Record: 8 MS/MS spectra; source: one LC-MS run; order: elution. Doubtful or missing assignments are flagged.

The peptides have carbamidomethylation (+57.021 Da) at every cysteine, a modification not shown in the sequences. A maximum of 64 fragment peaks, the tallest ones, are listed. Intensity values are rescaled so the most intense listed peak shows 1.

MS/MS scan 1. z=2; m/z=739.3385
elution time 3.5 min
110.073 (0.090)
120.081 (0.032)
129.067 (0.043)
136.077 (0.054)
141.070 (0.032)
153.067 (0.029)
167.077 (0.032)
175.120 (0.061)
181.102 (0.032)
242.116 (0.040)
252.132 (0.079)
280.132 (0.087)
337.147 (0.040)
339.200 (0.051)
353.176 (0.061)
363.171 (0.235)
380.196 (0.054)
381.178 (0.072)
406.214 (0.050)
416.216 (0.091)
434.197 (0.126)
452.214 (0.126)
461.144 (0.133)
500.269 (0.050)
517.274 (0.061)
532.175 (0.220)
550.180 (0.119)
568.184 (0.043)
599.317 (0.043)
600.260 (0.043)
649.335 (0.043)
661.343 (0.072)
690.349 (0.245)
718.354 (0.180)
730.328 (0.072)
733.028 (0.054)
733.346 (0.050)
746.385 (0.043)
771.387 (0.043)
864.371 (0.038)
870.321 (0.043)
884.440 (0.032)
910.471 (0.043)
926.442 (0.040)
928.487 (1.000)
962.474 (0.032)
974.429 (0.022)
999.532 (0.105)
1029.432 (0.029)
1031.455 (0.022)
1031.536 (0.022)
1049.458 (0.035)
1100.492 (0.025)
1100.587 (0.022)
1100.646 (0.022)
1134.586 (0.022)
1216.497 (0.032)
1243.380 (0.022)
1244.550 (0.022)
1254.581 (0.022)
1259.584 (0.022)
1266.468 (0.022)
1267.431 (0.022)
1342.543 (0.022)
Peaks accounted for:
- 175.120: y(1)
- 517.274: y(5)
- 718.354: y(8)
- 416.216: y(9)++
- 928.487: y(10)
- 999.532: y(11)
- 500.269: y(11)++
- 1100.587: y(12)
- 599.317: y(13)++
- 550.180: b(5)
- 910.471: y(10)-H2O
- 280.132: b(3)-H3PO4
- 381.178: b(4)-H3PO4
- 461.144: b(4)-H2O
- 452.214: b(5)-H3PO4
- 532.175: b(5)-H2O
- 690.349: precursor-H3PO4++
- 730.328: precursor-H2O++
- 242.116: int PSG
Leading candidate: [Acetyl]-AS[Phospho]PTAPLGGSTPSGR
Reliability: 0.99
Lower-ranked matches: nothing close
Cleavages seen: 8 of 14

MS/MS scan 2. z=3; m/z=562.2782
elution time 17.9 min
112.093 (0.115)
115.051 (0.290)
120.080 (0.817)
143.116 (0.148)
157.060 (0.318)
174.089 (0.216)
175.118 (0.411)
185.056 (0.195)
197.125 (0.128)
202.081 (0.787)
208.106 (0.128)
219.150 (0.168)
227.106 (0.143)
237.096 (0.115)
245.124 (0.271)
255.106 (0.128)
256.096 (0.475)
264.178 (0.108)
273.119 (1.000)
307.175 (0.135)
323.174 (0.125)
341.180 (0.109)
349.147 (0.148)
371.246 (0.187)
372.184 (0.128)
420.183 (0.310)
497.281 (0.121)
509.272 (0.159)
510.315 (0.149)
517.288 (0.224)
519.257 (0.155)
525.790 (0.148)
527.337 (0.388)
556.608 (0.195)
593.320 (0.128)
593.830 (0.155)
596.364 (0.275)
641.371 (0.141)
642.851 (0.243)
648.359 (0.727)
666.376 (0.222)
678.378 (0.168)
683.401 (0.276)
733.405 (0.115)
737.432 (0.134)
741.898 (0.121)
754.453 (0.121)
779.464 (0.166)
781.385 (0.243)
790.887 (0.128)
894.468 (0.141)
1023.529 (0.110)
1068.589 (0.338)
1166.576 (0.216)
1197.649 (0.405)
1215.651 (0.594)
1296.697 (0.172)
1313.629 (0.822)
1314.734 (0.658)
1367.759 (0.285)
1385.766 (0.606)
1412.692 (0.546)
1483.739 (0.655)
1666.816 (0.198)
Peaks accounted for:
- 175.118: y(1)
- 527.337: y(4)
- 264.178: y(4)++
- 781.385: y(6)
- 894.468: y(7)
- 1166.576: y(10)
- 1313.629: y(11)
- 1412.692: y(12)
- 1483.739: y(13)
- 202.081: b(2)
- 273.119: b(3)
- 372.184: b(4)
- 519.257: b(5)
- 510.315: y(4)-NH3
- 596.364: y(5)-H3PO4
- 683.401: y(6)-H3PO4
- 1068.589: y(10)-H3PO4
- 1215.651: y(11)-H3PO4
- 1314.734: y(12)-H3PO4
- 1385.766: y(13)-H3PO4
- 185.056: b(2)-NH3
- 255.106: b(3)-H2O
- 256.096: b(3)-NH3
- 174.089: a(2)
- 245.124: a(3)
- 556.608: precursor-NH3+++
- 120.080: imm(F)
Leading candidate: NSAVFSNALSS[Phospho]PVRR
Reliability: 0.90
Lower-ranked matches: NSAVFSNALS[Phospho]SPVRR (confidence 0.05)
Same sequence; the site is what is uncertain.
Cleavages seen: 8 of 14

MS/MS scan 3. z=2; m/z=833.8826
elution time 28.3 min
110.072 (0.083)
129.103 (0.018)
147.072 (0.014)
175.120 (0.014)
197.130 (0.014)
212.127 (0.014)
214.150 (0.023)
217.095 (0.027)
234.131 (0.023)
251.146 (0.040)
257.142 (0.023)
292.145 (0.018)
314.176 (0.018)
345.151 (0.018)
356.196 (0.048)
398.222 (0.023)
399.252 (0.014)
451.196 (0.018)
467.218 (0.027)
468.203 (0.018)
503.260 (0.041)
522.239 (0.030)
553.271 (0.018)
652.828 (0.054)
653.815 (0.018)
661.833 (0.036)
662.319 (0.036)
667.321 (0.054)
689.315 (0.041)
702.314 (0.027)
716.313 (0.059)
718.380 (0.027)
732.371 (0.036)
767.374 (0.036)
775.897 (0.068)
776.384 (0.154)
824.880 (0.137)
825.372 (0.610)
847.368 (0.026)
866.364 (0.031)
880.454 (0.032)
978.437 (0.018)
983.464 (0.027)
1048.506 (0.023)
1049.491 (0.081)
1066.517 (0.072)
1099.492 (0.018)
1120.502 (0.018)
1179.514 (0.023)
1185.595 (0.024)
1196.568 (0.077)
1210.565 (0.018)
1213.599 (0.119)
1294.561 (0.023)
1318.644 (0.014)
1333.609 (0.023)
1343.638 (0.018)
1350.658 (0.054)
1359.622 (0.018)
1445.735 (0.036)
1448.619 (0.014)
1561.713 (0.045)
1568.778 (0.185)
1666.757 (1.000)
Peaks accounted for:
- 503.260: y(4)
- 689.315: y(6)
- 356.196: b(3)
- 978.437: b(8)
- 1448.619: b(12)
- 1561.713: b(13)
- 467.218: b(4)-H2O
- 468.203: b(4)-NH3
- 880.454: b(8)-H3PO4
- 1066.517: b(10)-H3PO4
- 1213.599: b(11)-H3PO4
- 1294.561: b(11)-NH3
- 1350.658: b(12)-H3PO4
- 716.313: b(12)-NH3++
- 732.371: b(13)-H3PO4++
- 824.880: precursor-H2O++
- 825.372: precursor-NH3++
- 1666.757: precursor
- 110.072: imm(H)
Leading candidate: QLNEVRAS[Phospho]GEFHIS
Reliability: 0.90
Lower-ranked matches: nothing close
Cleavages seen: 5 of 13

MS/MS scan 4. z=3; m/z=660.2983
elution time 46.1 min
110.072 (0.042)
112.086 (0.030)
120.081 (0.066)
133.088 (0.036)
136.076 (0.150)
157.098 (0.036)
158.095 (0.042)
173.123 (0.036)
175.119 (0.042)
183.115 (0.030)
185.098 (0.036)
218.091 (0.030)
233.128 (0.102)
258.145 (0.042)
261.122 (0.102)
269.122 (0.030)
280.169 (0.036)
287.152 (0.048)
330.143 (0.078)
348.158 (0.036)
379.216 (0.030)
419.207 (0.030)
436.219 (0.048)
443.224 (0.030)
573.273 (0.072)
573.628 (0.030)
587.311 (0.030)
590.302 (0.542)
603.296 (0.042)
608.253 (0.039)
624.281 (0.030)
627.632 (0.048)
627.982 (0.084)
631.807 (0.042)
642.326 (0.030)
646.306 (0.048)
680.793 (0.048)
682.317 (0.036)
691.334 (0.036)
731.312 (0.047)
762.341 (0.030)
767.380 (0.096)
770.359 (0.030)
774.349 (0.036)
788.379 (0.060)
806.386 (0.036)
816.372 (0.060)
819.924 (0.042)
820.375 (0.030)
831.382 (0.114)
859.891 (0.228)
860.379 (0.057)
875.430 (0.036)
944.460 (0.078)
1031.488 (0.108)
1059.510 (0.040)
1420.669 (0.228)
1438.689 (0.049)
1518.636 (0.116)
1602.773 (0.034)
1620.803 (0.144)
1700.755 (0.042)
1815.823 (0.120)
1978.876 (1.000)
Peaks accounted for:
- 175.119: y(1)
- 379.216: y(3)
- 590.302: y(6)
- 680.793: y(13)++
- 731.312: y(14)++
- 1518.636: y(15)
- 816.372: y(16)++
- 859.891: y(17)++
- 1815.823: y(18)
- 261.122: b(2)
- 348.158: b(3)
- 158.095: y(1)-NH3
- 419.207: y(4)-NH3
- 573.273: y(6)-NH3
- 788.379: y(8)-H3PO4
- 944.460: y(9)-H3PO4
- 603.296: y(12)-H3PO4++
- 631.807: y(13)-H3PO4++
- 682.317: y(14)-H3PO4++
- 1420.669: y(15)-H3PO4
- 767.380: y(16)-H3PO4++
- 1620.803: y(17)-H3PO4
- 1700.755: y(17)-H2O
- 330.143: b(3)-H2O
- 443.224: b(4)-H2O
- 646.306: b(13)-H3PO4++
- 233.128: a(2)
- 627.632: precursor-H3PO4+++
- 1978.876: precursor
- 258.145: int SLG
- 112.086: imm(R-NH3)
- 120.081: imm(F)
- 136.076: imm(Y)
Leading candidate: YPSLGTGGGFRES[Phospho]PGGGFR
Reliability: 0.99
Lower-ranked matches: nothing close
Cleavages seen: 9 of 18

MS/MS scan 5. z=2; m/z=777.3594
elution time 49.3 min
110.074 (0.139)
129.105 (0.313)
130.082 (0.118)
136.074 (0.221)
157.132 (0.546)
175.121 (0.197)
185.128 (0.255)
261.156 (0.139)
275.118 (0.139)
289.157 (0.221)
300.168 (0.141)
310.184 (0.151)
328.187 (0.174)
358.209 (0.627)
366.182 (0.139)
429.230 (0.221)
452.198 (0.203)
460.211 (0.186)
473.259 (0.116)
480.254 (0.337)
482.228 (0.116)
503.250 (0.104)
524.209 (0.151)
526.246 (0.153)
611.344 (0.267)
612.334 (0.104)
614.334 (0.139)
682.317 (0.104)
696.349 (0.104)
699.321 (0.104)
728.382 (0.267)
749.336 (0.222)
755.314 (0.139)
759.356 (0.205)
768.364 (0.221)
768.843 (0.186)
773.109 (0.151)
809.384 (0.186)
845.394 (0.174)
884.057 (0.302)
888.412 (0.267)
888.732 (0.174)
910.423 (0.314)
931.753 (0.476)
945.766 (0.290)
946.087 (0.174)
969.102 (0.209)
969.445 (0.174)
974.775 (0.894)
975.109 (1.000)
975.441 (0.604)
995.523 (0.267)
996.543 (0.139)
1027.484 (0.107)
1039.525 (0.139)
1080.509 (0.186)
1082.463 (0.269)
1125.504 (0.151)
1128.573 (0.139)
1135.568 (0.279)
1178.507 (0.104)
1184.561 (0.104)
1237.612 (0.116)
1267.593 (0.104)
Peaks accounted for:
- 261.156: y(2)
- 358.209: y(3)
- 845.394: y(8)
- 1125.504: y(10)
- 328.187: b(3)
- 429.230: b(4)
- 1082.463: b(10)
- 1128.573: y(11)-H3PO4
- 611.344: b(6)-H3PO4
- 1178.507: b(11)-H2O
- 728.382: precursor-H3PO4++
- 768.364: precursor-H2O++
- 768.843: precursor-NH3++
Leading candidate: [Acetyl]-ATLTS[Phospho]LTSNANPNK
Reliability: 0.30
Lower-ranked matches: [Acetyl]-ATLTSLTS[Phospho]NANPNK (confidence 0.30); [Acetyl]-ATLTSLT[Phospho]SNANPNK (confidence 0.30)
Same sequence; the site is what is uncertain.

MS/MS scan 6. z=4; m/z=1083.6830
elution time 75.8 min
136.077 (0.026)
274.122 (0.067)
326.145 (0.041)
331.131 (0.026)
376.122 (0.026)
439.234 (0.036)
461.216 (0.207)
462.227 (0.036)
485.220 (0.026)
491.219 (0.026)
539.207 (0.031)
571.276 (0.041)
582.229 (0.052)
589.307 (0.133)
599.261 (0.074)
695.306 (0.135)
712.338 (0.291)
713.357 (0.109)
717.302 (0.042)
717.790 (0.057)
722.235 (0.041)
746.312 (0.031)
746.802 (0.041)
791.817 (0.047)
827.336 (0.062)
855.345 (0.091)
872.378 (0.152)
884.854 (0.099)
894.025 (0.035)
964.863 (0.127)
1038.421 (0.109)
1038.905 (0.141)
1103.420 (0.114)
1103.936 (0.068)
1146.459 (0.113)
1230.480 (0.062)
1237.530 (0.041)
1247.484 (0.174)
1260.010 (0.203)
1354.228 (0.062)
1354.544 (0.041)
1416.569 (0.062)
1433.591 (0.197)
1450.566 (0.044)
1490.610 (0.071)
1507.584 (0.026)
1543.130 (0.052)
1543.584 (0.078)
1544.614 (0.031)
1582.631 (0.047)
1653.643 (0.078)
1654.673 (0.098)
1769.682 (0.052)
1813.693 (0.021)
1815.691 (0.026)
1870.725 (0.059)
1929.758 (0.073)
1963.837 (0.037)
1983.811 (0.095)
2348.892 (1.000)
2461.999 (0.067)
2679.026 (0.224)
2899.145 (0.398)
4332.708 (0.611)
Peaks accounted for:
- 461.216: y(4)
- 589.307: y(5)
- 1237.530: y(12)
- 1582.631: y(15)
- 791.817: y(15)++
- 884.854: y(17)++
- 964.863: y(18)++
- 1038.421: y(19)++
- 1146.459: y(21)++
- 2348.892: y(22)
- 2461.999: y(23)
- 1260.010: y(24)++
- 2679.026: y(25)
- 2899.145: y(27)
- 1543.130: y(28)++
- 274.122: b(2)
- 485.220: b(4)
- 599.261: b(5)
- 712.338: b(6)
- 872.378: b(7)
- 1247.484: b(10)
- 1433.591: b(11)
- 1490.610: b(12)
- 1653.643: b(13)
- 1813.693: b(14)
- 1870.725: b(15)
- 1983.811: b(16)
- 1507.584: y(14)-H2O
- 582.229: b(5)-NH3
- 695.306: b(6)-NH3
- 855.345: b(7)-NH3
- 1230.480: b(10)-NH3
- 1416.569: b(11)-NH3
- 326.145: int PNN
- 439.234: int PNNL
- 136.077: imm(Y)
Leading candidate: LCPNNLCCSQWGYCGLGSEFCGEGCQGGACSTDKPCGK
Reliability: 0.99
Lower-ranked matches: nothing close
Cleavages seen: 20 of 37

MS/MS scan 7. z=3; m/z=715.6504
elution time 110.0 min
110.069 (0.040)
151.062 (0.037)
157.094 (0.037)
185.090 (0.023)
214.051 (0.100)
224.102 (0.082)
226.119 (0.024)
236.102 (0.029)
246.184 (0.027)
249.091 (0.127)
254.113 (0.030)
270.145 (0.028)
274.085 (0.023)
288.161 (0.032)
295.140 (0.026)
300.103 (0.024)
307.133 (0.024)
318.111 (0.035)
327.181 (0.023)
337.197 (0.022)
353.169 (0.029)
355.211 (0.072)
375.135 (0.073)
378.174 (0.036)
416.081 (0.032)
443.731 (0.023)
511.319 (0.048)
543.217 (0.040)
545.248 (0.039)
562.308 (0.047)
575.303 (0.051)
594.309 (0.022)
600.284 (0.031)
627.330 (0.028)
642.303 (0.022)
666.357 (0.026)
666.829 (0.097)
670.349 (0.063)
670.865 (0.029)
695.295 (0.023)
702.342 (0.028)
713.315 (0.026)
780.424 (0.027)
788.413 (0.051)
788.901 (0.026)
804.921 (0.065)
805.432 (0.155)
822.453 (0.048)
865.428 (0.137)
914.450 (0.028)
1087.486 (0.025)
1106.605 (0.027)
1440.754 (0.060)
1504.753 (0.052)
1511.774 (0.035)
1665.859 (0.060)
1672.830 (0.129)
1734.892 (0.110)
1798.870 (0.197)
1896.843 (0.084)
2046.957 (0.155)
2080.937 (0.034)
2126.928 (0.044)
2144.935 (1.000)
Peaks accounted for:
- 575.303: y(4)
- 288.161: y(4)++
- 443.731: y(7)++
- 594.309: y(10)++
- 702.342: y(12)++
- 1504.753: y(13)
- 1672.830: y(15)
- 865.428: y(16)++
- 1896.843: y(17)
- 249.091: b(2)
- 416.081: b(3)
- 822.453: y(7)-CH4SO
- 670.349: y(12)-CH4SO++
- 1511.774: y(14)-CH4SO
- 1665.859: y(16)-CH4SO
- 1798.870: y(17)-H3PO4
- 185.090: b(2)-CH4SO
- 318.111: b(3)-H3PO4
- 375.135: b(4)-H3PO4
- 543.217: b(6)-H3PO4
- 2144.935: precursor
- 226.119: int GPA
- 270.145: int PAT
Leading candidate: TM[Oxidation]S[Phospho]GPATSETSLPVDRPM[Oxidation]R
Reliability: 0.85
Lower-ranked matches: nothing close
Cleavages seen: 8 of 18

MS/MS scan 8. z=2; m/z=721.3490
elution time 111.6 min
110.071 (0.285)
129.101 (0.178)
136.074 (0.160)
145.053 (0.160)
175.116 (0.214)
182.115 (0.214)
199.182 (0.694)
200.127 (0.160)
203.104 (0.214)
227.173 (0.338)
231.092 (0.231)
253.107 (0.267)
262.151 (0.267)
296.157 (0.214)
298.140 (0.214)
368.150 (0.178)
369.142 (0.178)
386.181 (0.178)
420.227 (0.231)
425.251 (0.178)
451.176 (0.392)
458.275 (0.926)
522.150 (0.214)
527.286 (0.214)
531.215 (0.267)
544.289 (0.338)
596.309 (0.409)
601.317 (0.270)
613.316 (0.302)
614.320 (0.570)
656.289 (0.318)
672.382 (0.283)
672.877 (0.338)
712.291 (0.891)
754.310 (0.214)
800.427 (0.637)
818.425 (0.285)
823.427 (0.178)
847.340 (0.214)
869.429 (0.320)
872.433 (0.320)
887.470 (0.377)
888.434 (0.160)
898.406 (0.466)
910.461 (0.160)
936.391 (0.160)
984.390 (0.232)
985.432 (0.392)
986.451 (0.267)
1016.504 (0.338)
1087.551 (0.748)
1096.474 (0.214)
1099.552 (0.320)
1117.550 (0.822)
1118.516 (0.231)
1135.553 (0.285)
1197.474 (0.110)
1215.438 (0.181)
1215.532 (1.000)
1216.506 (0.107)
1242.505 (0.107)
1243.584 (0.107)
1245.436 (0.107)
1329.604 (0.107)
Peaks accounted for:
- 175.116: y(1)
- 262.151: y(2)
- 458.275: y(4)
- 712.291: y(6)
- 898.406: y(8)
- 985.432: y(9)
- 1215.532: y(11)
- 227.173: b(2)
- 544.289: b(5)
- 527.286: y(5)-H3PO4
- 614.320: y(6)-H3PO4
- 800.427: y(8)-H3PO4
- 887.470: y(9)-H3PO4
- 1016.504: y(10)-H3PO4
- 1096.474: y(10)-H2O
- 1117.550: y(11)-H3PO4
- 656.289: y(12)-NH3++
- 613.316: b(6)-H2O
- 199.182: a(2)
Leading candidate: LITESSVSS[Phospho]PVSR
Reliability: 0.95
Lower-ranked matches: nothing close
Cleavages seen: 7 of 12

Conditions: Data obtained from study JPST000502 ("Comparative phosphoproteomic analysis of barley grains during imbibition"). Cleavage enzyme: trypsin. The data come from TripleTOF 5600.